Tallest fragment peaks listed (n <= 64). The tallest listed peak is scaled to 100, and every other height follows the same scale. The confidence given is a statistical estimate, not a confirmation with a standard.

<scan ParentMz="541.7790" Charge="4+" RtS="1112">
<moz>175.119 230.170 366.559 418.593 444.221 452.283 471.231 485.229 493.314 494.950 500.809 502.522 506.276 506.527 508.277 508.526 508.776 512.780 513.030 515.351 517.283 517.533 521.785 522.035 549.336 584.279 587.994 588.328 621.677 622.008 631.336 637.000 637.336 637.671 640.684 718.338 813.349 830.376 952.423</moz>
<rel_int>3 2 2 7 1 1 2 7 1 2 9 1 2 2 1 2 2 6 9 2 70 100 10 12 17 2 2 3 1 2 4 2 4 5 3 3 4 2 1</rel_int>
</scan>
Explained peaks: y1 (175.119); y7++ (452.283); y8++ (500.809); y9++ (549.336); y9+++ (366.559); y10+++ (418.593); y12+++ (494.950); b4 (444.221); y2-NH3 (515.351); b6-H3PO4 (584.279); b8-H3PO4 (813.349); b9-H3PO4++ (485.229); b15-H3PO4++ (718.338); precursor-H3PO4++++ (517.283); tag ion (230.170); precursor-H3PO4++++ M+1 (517.533)
Peptide: [Acetyl]-SGTRAS[Phospho]NDRPPGTGGVK[TMT6plex]R, 0.80; else [Acetyl]-S[Phospho]GTRASNDRPPGTGGVK[TMT6plex]R, 0.05
Source protein: Adenylosuccinate synthetase isozyme 1 (Adss1, P28650)
Residues: 2-19
Taxon: Mus musculus
Observed mass: 2163.087 Da

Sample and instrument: Sample species: Mus musculus. Conditions of this sample: strain: C57BL/6J; material: quadriceps muscle; extract: TiO2 phosphopeptide enrichment (acetyl-lysine flow-through); sex: male; mixed groups: young, aged, aged + Corylin, pooled reference. The digestion used trypsin. Measured on Orbitrap Fusion Lumos.